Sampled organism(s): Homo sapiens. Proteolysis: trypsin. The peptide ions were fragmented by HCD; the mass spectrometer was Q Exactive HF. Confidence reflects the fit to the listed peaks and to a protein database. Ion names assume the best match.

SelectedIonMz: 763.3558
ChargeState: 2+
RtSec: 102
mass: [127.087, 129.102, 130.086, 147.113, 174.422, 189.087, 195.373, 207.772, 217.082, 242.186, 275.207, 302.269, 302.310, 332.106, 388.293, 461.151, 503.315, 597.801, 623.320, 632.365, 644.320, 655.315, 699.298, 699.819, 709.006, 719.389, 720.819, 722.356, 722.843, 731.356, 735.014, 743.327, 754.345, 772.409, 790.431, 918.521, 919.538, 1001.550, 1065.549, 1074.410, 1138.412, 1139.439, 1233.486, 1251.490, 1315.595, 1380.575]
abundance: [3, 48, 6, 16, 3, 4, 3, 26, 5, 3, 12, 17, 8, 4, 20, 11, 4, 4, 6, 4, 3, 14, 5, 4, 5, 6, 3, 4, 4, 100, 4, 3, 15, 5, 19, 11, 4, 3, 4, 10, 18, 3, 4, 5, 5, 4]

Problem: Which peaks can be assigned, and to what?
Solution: 147.113 y1 +K, 275.207 y2 +K, 388.293 y3 +L, 503.315 y4 +D, 632.365 y5 +E, 719.389 y6 +S, 790.431 y7 +A, 918.521 y8 +K, 1065.549 y9 +M[+15.9949], 597.801 y10^2+ +E, 655.315 y11^2+ +D, 217.082 b2 +SE, 332.106 b3 +D, 461.151 b4 +E, 1138.412 b10, 1251.490 b11 +L, 129.102 y1-18, 130.086 y1-17, 772.409 y7-18, 1001.550 y9-64, 623.320 y11-64^2+, 1074.410 b10-64, 1233.486 b11-18, 1315.595 b12-64, 189.087 a2, 731.356 precursor-64^2+, 754.345 precursor-18^2+, 242.186 internal LK

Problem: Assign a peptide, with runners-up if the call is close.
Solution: SEDEM[+15.9949]KASEDLKK
Assignment confidence: 0.99